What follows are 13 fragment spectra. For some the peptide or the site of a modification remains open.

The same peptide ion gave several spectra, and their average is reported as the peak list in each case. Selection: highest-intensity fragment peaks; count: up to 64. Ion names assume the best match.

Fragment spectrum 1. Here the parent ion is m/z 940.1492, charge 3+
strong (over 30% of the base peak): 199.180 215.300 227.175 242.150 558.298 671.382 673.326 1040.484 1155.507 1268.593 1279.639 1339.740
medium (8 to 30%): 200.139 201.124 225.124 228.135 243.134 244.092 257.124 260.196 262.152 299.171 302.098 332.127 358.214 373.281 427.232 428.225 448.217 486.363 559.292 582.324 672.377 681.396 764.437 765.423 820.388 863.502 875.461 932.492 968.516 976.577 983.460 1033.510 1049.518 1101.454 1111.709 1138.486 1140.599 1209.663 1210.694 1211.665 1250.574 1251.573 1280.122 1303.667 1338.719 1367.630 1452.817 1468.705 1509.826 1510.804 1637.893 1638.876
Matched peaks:
| m/z | ion |
|---|---|
| 262.152 | y2 +SR |
| 448.217 | y4 +GE |
| 673.326 | y6 +PQ |
| 820.388 | y7 +F |
| 983.460 | y8 +Y |
| 1040.484 | y9 +G |
| 1155.507 | y10 +N(+0.98) |
| 1268.593 | y11 +I |
| 1468.705 | y13 +TV |
| 227.175 | b2 +II |
| 358.214 | b3 +M |
| 558.298 | b5 +AE |
| 671.382 | b6 +I |
| 1138.486 | y10-17 |
| 1250.574 | y11-18 |
| 1251.573 | y11-17 |
| 199.180 | a2 |
| 201.124 | int. TV |
| 225.124 | int. EI-18 |
| 243.134 | int. EI |
| 332.127 | int. MAE |
| 559.292 | b5 13C |
| 672.377 | b6 13C |
Sequence: IIMAEIPSPLGN(+0.98)ITVIN(+0.98)GYFPQGESR 0.99

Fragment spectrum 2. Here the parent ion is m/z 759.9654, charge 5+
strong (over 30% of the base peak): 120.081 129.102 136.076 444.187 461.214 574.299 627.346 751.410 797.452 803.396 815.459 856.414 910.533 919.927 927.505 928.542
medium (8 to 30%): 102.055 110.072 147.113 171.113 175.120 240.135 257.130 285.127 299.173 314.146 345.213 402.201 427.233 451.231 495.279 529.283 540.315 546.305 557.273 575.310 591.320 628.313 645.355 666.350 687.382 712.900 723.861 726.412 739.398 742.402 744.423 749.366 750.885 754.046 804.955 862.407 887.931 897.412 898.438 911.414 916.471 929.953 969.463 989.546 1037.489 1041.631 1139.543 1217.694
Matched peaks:
| m/z | ion |
|---|---|
| 147.113 | y1 +K |
| 345.213 | y3 +PT |
| 591.320 | y5 +VM(+15.99) |
| 803.396 | y7 +PD |
| 402.201 | y7^2 |
| 666.350 | y12^2 |
| 723.861 | y13^2 +D |
| 862.407 | y15^2 +NY |
| 919.927 | y16^2 +D |
| 969.463 | y17^2 +V |
| 451.231 | b4 |
| 897.412 | b8 |
| 1139.543 | b10 +LE |
| 749.366 | b13^2 +KET |
| 856.414 | b15^2 +VD |
| 929.953 | b16^2 +F |
| 129.102 | y1-18 |
| 739.398 | y7-64 |
| 887.931 | y16-64^2 |
| 911.414 | y16-17^2 |
| 546.305 | b5-18 |
| 461.214 | int. ELM(+15.99)A |
| 102.055 | imm E |
| 110.072 | imm H |
| 120.081 | imm F |
| 136.076 | imm Y |
Sequence: IAHELM(+15.99)ADLEKETVDFVDNYDGTEKIPDVM(+15.99)PTK 0.90

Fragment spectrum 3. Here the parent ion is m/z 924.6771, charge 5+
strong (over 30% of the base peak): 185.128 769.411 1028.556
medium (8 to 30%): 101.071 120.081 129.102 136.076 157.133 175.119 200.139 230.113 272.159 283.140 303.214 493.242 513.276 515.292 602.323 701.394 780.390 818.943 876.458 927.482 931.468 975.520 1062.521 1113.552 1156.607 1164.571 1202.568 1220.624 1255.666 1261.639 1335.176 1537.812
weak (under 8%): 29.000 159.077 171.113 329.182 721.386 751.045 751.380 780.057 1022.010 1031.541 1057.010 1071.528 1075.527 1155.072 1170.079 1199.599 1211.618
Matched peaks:
| m/z | ion |
|---|---|
| 175.119 | y1 +R |
| 303.214 | y2 +K |
| 515.292 | y4 +PD |
| 602.323 | y5 +S |
| 701.394 | y6 +V |
| 1028.556 | y9 +PMV |
| 1156.607 | y10 +Q |
| 1255.666 | y11 +V |
| 1537.812 | y14 +PGQ |
| 769.411 | y14^2 |
| 513.276 | y14^3 |
| 818.943 | y15^2 +V |
| 876.458 | y16^2 +D |
| 975.520 | y18^2 +VV |
| 185.128 | b2 +IA |
| 272.159 | b3 +S |
| 1164.571 | b21^2 |
| 157.133 | a2 |
| 159.077 | int. AS |
| 230.113 | int. TQ |
| 283.140 | int. PGQ |
| 329.182 | int. TQV |
| 101.071 | imm Q |
Sequence: IASPESQQIHVWN(+0.98)LN(+0.98)HEGALTLTQVVDVPGQVQPMVVSPDKR 0.85; none of these 0.15

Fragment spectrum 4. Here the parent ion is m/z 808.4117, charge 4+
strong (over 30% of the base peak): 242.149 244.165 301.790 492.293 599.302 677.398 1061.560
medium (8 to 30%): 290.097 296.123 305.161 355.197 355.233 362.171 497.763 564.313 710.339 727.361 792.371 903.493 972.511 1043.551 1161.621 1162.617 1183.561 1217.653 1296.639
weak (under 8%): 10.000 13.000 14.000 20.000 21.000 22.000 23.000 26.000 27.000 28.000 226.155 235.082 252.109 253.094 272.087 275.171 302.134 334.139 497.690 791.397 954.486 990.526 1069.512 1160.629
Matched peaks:
| m/z | ion |
|---|---|
| 244.165 | y2 +PK |
| 599.302 | y5 +PEE |
| 727.361 | y6 +Q |
| 954.486 | y8 +NL |
| 1069.512 | y9 +D |
| 1183.561 | y10 +N |
| 1296.639 | y11 +L |
| 564.313 | b5 |
| 677.398 | b6 +L |
| 903.493 | b8 +PE |
| 990.526 | b9 +S |
| 1061.560 | b10 +A |
| 1160.629 | b11 +V |
| 1217.653 | b12 +G |
| 226.155 | y2-18 |
| 355.197 | y3-18 |
| 710.339 | y6-17 |
| 972.511 | b9-18 |
| 1043.551 | b10-18 |
| 242.149 | int. LQ |
| 253.094 | int. HD |
| 272.087 | int. SSD-18 |
| 290.097 | int. SSD |
| 302.134 | int. SDV |
Sequence: IVVHDLPESAVGVSSDVVMLNDNLQPEEPK 0.90

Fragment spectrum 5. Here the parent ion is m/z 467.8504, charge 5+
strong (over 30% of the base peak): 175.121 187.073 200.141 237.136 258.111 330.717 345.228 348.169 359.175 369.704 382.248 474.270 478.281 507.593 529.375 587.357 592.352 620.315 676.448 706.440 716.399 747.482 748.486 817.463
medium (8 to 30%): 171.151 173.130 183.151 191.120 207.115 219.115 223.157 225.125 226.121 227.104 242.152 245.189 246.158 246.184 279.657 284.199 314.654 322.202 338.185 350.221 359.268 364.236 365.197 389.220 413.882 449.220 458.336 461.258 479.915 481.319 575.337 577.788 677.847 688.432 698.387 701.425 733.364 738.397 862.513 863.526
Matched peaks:
| m/z | ion |
|---|---|
| 245.189 | y2 +IL |
| 382.248 | y3 +H |
| 481.319 | y4 +V |
| 242.152 | b2 +IQ |
| 364.236 | y3-18 |
| 592.352 | y5-17 |
| 225.125 | b2-17 |
Sequence: IQSIHYLDRKDPEMQVHIL 0.60; none of these 0.40

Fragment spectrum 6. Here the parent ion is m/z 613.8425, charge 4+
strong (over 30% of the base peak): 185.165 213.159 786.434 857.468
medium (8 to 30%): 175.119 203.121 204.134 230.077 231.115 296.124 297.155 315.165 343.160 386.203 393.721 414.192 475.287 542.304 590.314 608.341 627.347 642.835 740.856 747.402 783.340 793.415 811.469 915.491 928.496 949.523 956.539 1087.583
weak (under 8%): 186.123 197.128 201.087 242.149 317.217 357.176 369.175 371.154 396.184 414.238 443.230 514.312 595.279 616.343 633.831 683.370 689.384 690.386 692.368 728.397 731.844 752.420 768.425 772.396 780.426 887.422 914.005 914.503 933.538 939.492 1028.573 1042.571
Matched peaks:
| m/z | ion |
|---|---|
| 204.134 | y2 +GK |
| 317.217 | y3 +I |
| 475.287 | y5 +GT |
| 590.314 | y6 +D |
| 689.384 | y7 +V |
| 786.434 | y8 +P |
| 393.721 | y8^2 |
| 857.468 | y9 +A |
| 956.539 | y10 +V |
| 1087.583 | y11 +M |
| 608.341 | y12^2 +K |
| 793.415 | y16^2 |
| 914.005 | y18^2 +IK |
| 949.523 | y19^2 +A |
| 728.397 | y22^3 +DGI |
| 747.402 | y23^3 +G |
| 780.426 | y24^3 +V |
| 213.159 | b2 +IV |
| 186.123 | y2-18 |
| 768.425 | y8-18 |
| 185.165 | a2 |
| 197.128 | int. PV |
| 203.121 | int. MV-28 |
| 230.077 | int. GDG |
| 231.115 | int. MV |
| 242.149 | int. GIA |
| 343.160 | int. GDGI |
| 357.176 | int. DGIA |
| 369.175 | int. PVDG |
| 371.154 | int. PTGN(+0.98) |
| 914.503 | y18^2 13C |
Sequence: IVGDGIAIKPTGN(+0.98)KMVAPVDGTIGK 0.99

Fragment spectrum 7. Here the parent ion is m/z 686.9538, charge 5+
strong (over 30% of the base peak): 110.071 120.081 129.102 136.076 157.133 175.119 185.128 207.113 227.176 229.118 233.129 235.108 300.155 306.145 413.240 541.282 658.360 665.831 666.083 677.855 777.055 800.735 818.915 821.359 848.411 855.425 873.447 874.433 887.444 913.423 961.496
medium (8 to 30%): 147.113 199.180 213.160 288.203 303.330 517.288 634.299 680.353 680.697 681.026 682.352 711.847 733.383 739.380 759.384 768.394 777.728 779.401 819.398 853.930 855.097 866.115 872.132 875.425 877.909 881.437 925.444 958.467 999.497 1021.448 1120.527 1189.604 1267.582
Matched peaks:
| m/z | ion |
|---|---|
| 175.119 | y1 +R |
| 853.930 | y14^2 |
| 777.055 | y20^3 |
| 800.735 | y21^3 +A |
| 855.097 | y22^3 +Y |
| 887.444 | y23^3 +P |
| 227.176 | b2 +IL |
| 658.360 | b6 |
| 199.180 | a2 |
| 110.071 | imm H |
| 136.076 | imm Y |
| 855.425 | y22^3 13C |
Sequence: ILVTC(+57.02)ALPYAN(+0.98)GSIHLGHM(+15.99)LEHIQADVWVR 0.90

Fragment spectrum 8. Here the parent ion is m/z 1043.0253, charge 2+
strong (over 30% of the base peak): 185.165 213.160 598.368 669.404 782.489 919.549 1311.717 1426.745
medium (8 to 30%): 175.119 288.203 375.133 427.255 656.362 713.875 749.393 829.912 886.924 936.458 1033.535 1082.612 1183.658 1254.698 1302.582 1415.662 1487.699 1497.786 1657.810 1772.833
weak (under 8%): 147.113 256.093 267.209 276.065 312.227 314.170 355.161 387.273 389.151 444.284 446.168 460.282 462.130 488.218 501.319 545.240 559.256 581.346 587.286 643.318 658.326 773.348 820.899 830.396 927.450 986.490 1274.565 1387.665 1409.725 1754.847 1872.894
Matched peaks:
| m/z | ion |
|---|---|
| 175.119 | y1 +R |
| 288.203 | y2 +L |
| 387.273 | y3 +V |
| 829.912 | y15^2 |
| 1872.894 | y17 +VD |
| 986.490 | y18^2 +V |
| 213.160 | b2 +IV |
| 312.227 | b3 +V |
| 427.255 | b4 +D |
| 587.286 | b5 +C(+57.02) |
| 658.326 | b6 +A |
| 773.348 | b7 +N(+0.98) |
| 1302.582 | b12 |
| 1415.662 | b13 +I |
| 1409.725 | y13-18 |
| 820.899 | y15-18^2 |
| 185.165 | a2 |
| 1387.665 | a13 |
| 314.170 | int. VVD |
| 375.133 | int. VDC(+57.02) |
| 446.168 | int. VDC(+57.02)A |
| 462.130 | int. DC(+57.02)AN(+0.98) |
Sequence: IVVDC(+57.02)AN(+0.98)GATYHIAPN(+0.98)VLR 0.99

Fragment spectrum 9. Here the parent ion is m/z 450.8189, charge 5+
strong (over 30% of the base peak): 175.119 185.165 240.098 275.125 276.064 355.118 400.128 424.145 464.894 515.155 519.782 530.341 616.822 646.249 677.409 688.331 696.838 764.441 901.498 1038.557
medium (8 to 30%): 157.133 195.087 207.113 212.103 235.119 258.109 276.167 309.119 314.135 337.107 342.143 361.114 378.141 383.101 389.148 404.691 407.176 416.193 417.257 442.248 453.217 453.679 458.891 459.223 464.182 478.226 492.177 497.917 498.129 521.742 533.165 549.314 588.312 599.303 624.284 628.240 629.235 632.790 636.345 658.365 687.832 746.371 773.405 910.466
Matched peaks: -
Sequence: unidentified

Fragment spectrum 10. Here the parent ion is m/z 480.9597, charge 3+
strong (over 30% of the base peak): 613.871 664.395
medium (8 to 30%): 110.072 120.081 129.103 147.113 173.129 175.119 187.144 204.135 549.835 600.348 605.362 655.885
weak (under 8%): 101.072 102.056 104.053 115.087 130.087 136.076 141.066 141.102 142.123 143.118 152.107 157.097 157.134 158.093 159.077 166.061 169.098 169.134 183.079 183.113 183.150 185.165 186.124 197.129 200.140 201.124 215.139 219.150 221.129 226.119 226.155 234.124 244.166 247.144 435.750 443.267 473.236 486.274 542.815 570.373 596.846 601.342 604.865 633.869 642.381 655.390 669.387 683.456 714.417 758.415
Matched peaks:
| m/z | ion |
|---|---|
| 147.113 | y1 +K |
| 244.166 | y2 +P |
| 570.373 | y5 +GRL |
| 683.456 | y6 +I |
| 613.871 | y11^2 |
| 664.395 | y12^2 +T |
| 443.267 | y12^3 |
| 215.139 | b2 +IT |
| 600.348 | b5 +QTR |
| 758.415 | b7 +SA |
| 542.815 | b10^2 +IGR |
| 129.103 | y1-18 |
| 130.087 | y1-17 |
| 226.155 | y2-18 |
| 604.865 | y11-18^2 |
| 605.362 | y11-17^2 |
| 655.390 | y12-18^2 |
| 655.885 | y12-17^2 |
| 197.129 | b2-18 |
| 187.144 | a2 |
| 141.066 | int. SA-18 |
| 159.077 | int. SA |
| 101.072 | imm Q |
| 601.342 | b5 13C |
Sequence: ITQTRSAIGRLPK 0.99

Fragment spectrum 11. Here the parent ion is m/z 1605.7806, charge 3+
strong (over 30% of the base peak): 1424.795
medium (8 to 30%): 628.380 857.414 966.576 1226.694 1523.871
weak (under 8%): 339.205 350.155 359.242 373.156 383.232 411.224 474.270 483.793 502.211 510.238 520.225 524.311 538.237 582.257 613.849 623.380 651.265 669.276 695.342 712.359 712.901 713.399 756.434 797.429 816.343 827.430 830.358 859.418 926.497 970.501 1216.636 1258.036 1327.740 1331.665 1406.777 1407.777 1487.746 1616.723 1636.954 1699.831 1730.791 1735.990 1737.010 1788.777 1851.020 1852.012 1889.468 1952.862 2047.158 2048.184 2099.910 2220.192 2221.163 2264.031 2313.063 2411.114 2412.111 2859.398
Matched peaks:
| m/z | ion |
|---|---|
| 359.242 | y3 +AIR |
| 474.270 | y4 +D |
| 857.414 | y8 |
| 970.501 | y9 +I |
| 1216.636 | y11 +FV |
| 1331.665 | y12 +D |
| 1487.746 | y14 +GV |
| 1699.831 | y16 +PD |
| 2859.398 | y27 |
Sequence: IDADHEHIAIKEAN(+0.98)N(+0.98)LGIPVFAIVDTN(+0.98)SDPDGVDFVIPGNDDAIR 0.60; none of these 0.40

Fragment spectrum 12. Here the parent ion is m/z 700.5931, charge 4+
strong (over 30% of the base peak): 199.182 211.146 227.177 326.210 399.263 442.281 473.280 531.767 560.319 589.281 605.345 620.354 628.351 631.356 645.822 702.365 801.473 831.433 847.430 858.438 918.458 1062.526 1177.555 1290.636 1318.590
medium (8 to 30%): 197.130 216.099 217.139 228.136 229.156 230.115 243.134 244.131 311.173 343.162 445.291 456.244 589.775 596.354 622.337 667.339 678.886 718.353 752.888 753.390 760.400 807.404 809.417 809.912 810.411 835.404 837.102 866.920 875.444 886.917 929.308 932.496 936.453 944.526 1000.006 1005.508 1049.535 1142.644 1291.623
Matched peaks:
| m/z | ion |
|---|---|
| 445.291 | y4 |
| 560.319 | y5 +D |
| 631.356 | y6 +A |
| 760.400 | y7 +E |
| 847.430 | y8 +S |
| 1005.508 | y10 +SA |
| 1062.526 | y11 +G |
| 531.767 | y11^2 |
| 1177.555 | y12 +N(+0.98) |
| 589.281 | y12^2 |
| 1290.636 | y13 +I |
| 645.822 | y13^2 |
| 702.365 | y14^2 +I |
| 752.888 | y15^2 +T |
| 243.134 | b2 +IE |
| 835.404 | b6 |
| 936.453 | b7 +T |
| 1049.535 | b8 +L |
| 866.920 | y17-18^2 |
| 807.404 | a6 |
| 216.099 | int. GSA |
| 589.775 | y12^2 13C |
| 753.390 | y15^2 13C |
| 1291.623 | y13 13C |
Sequence: IEKDWYTLMN(+0.98)TIIN(+0.98)GSASEADAARK 0.99

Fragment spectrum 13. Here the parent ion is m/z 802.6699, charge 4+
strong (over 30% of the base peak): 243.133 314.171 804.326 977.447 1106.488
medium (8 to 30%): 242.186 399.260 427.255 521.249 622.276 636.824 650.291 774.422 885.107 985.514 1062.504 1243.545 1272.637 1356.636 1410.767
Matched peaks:
| m/z | ion |
|---|---|
| 521.249 | y4 |
| 650.291 | y5 +E |
| 977.447 | y8 +NNV |
| 1106.488 | y9 +E |
| 1243.545 | y10 +H |
| 622.276 | y10^2 |
| 1356.636 | y11 +I |
| 885.107 | y23^3 |
| 243.133 | b2 +IE |
| 314.171 | b3 +A |
| 427.255 | b4 +L |
| 399.260 | a4 |
| 242.186 | int. LK |
Sequence: IEALKPFGGIRIEDNVVIHENNVENMTR 0.90

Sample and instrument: The sample was sourced from Escherichia coli. The method of fragmentation was HCD.